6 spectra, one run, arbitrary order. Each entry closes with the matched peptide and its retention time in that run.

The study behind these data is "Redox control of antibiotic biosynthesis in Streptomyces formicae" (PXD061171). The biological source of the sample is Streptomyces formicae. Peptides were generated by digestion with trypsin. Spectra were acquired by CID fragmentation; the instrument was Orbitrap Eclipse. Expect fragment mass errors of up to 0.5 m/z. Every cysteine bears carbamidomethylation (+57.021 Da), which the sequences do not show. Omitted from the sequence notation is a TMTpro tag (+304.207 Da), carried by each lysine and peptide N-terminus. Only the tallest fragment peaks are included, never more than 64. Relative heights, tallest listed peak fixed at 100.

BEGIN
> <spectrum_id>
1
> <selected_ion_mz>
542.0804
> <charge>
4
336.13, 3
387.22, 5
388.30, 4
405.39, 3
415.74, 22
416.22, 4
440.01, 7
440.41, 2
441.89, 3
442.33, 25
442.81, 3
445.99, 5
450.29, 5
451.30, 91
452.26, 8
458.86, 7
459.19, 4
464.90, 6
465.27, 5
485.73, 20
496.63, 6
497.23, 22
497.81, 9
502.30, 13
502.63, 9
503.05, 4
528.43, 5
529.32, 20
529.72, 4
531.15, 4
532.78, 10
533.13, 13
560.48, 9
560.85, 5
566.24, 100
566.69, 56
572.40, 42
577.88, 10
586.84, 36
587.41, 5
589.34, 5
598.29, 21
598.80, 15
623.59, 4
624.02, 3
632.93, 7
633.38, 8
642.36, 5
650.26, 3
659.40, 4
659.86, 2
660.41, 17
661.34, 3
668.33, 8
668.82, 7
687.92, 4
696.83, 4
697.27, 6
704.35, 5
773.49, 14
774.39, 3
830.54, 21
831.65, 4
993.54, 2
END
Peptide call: ILEIGYDSSKK
Conf.: 99%
Peak identities: 415.74 is b5²⁺, 442.33 is y2²⁺, 451.30 is y1, 452.26 is y1 M+1, 485.73 is y3²⁺, 497.23 is b6²⁺, 502.63 is y8³⁺, 529.32 is y4²⁺, 586.84 is y5²⁺, 598.29 is b8²⁺, 660.41 is b3, 661.34 is b3 M+1, 668.33 is y6²⁺, 773.49 is b4, 774.39 is b4 M+1, 830.54 is b5, 831.65 is b5 M+1, 993.54 is b6
RT: 75.9 min

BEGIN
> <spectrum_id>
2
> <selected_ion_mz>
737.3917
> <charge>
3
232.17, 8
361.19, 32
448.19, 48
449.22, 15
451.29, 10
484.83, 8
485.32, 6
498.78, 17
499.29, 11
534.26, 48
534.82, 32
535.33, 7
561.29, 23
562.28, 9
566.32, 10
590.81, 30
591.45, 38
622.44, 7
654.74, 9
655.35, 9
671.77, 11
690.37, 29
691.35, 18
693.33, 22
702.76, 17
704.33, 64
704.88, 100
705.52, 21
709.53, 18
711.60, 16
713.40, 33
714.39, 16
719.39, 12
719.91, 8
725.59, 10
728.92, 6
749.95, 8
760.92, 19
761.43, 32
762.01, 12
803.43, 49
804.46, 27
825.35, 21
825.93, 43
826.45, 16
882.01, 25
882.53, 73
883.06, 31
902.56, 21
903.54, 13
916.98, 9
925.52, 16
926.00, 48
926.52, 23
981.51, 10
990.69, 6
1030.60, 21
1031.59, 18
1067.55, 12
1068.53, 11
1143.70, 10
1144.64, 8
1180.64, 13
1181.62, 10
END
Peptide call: GGFM[+15.9949]PWAIQVIEISEGR
Conf.: 99%
Peak identities: 232.17 is y2, 361.19 is y3, 448.19 is y4, 449.22 is y4 M+1, 534.26 is b7²⁺, 561.29 is y5, 562.28 is y5 M+1, 566.32 is b3, 590.81 is b8²⁺, 690.37 is y6, 704.33 is b10²⁺, 713.40 is b4, 714.39 is b4 M+1, 760.92 is b11²⁺, 803.43 is y7, 804.46 is y7 M+1, 825.93 is b12²⁺, 882.01 is b13²⁺, 902.56 is y8, 903.54 is y8 M+1, 1030.60 is y9, 1031.59 is y9 M+1, 1067.55 is b7, 1143.70 is y10, 1144.64 is y10 M+1, 1180.64 is b8, 1181.62 is b8 M+1
RT: 102.4 min

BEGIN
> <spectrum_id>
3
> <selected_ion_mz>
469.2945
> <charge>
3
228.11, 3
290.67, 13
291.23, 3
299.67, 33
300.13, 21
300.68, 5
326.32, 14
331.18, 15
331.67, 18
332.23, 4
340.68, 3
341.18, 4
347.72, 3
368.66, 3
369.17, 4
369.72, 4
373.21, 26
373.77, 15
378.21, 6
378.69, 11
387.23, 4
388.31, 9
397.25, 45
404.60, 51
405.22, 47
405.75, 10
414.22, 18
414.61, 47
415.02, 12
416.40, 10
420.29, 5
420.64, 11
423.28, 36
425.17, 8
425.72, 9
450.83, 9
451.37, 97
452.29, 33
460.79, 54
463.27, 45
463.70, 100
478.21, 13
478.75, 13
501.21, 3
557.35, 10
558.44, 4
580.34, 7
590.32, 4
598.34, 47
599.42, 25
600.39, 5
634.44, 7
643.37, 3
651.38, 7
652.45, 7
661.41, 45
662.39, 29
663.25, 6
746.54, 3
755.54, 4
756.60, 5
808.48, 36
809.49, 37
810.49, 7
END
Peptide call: LTAAFFK
Conf.: 98%
Peak identities: 299.67 is y2²⁺, 331.67 is b4²⁺, 373.21 is y3²⁺, 404.60 is b5²⁺, 451.37 is y1, 452.29 is y1 M+1, 463.70 is precursor-H2O³⁺, 478.75 is b6²⁺, 580.34 is y2-H2O, 590.32 is b3, 598.34 is y2, 599.42 is y2 M+1, 643.37 is b4-H2O, 661.41 is b4, 808.48 is b5
RT: 86.6 min

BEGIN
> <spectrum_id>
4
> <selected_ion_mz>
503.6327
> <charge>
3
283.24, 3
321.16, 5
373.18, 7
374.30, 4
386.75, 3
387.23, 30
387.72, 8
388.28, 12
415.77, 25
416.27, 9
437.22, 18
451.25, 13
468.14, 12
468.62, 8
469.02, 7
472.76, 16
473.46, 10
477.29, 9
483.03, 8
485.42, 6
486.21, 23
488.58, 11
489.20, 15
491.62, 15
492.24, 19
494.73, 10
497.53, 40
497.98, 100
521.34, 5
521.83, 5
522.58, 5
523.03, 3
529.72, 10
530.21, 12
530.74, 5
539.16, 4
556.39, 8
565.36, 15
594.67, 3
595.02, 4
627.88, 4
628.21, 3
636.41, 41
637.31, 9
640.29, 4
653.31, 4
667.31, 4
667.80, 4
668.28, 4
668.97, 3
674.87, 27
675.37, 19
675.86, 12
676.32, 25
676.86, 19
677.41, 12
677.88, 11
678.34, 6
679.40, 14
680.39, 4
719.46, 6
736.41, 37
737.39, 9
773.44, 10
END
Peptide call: IAFHGNNK
Conf.: 99%
Peak identities: 387.23 is b4²⁺, 415.77 is b5²⁺, 437.22 is y5²⁺, 451.25 is y1, 472.76 is b6²⁺, 497.98 is precursor-H2O³⁺, 529.72 is b7²⁺, 565.36 is y2, 636.41 is b3, 637.31 is b3 M+1, 679.40 is y3, 680.39 is y3 M+1, 736.41 is y4, 737.39 is y4 M+1, 773.44 is b4
RT: 51.5 min

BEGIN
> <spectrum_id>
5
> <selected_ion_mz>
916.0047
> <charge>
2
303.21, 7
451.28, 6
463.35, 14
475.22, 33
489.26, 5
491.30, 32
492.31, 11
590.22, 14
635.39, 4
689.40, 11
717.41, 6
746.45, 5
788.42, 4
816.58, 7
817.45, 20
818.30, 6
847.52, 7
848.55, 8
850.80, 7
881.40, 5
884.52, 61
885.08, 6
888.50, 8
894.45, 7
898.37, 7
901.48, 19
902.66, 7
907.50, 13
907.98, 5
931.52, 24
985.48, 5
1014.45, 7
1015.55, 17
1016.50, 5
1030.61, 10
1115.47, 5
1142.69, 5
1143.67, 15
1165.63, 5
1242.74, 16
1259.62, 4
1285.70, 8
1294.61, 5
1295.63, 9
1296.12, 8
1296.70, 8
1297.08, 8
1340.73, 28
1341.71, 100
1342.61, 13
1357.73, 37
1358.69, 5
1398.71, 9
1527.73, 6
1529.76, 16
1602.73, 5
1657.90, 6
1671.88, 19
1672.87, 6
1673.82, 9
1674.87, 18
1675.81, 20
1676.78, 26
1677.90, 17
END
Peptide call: WPNDLLVTVGGAER
Conf.: 99%
Peak identities: 451.28 is y9²⁺, 463.35 is a1, 489.26 is y5, 491.30 is b1, 492.31 is b1 M+1, 689.40 is y7, 788.42 is y8, 817.45 is b4, 818.30 is b4 M+1, 884.52 is y9-NH3, 901.48 is y9, 1015.55 is a6, 1142.69 is b7, 1340.73 is y13, 1527.73 is b12
RT: 91.1 min

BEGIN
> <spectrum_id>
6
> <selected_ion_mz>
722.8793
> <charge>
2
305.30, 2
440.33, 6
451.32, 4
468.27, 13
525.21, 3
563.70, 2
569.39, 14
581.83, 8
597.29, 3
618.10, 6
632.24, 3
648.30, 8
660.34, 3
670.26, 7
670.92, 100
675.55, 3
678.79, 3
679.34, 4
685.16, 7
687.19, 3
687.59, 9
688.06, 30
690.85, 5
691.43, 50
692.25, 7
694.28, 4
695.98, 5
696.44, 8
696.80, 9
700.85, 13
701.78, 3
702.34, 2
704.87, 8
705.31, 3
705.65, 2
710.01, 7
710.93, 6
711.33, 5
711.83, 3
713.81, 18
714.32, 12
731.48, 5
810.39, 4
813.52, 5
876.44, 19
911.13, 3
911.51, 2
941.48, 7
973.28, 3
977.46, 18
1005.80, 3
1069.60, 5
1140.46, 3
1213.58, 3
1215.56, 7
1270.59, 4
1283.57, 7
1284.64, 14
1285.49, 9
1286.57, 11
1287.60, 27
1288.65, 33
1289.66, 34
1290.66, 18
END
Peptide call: YTPFQQGSGR
Conf.: 99%
Peak identities: 440.33 is a1, 468.27 is b1, 569.39 is b2, 632.24 is y6, 648.30 is b3-H2O, 713.81 is precursor-H2O²⁺, 813.52 is b4, 876.44 is y8, 941.48 is b5, 977.46 is y9, 1069.60 is b6, 1213.58 is b8, 1270.59 is b9
RT: 57.9 min